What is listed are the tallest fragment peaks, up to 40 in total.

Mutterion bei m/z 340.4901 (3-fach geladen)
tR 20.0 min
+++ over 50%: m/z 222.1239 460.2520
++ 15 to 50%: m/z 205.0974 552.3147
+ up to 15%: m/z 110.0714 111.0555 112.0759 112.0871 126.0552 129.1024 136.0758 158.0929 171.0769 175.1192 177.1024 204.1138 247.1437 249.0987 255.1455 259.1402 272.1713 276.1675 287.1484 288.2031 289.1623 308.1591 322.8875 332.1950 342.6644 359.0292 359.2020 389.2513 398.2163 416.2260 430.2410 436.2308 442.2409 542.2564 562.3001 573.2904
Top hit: ESTEHFNR (0.90)
Modifications: none | Formula: C42H62N14O16 | Monoisotopic mass: 1018.4468 Da | Precursor mass error: +1.6 ppm | Bonds covered: 4 of 7
Assigned peaks: 175.1192 [y1] | 289.1623 [y2] | 436.2308 [y3] | 573.2904 [y4] | 287.1484 [y4++] | 158.0929 [y1-NH3] | 342.6644 [y5-H2O++] | 110.0714 [immonium H] | 112.0871 [immonium R-NH3]

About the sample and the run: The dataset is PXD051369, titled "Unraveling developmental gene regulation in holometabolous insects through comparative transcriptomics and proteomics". The biological source of the sample is Bombyx mori. Conditions of this sample: material: whole animal; time: egg, freshly laid (white); stage: egg. Digestion of the proteins employed trypsin. The measurements used Orbitrap Exploris 480 as the mass spectrometer and HCD for fragmentation.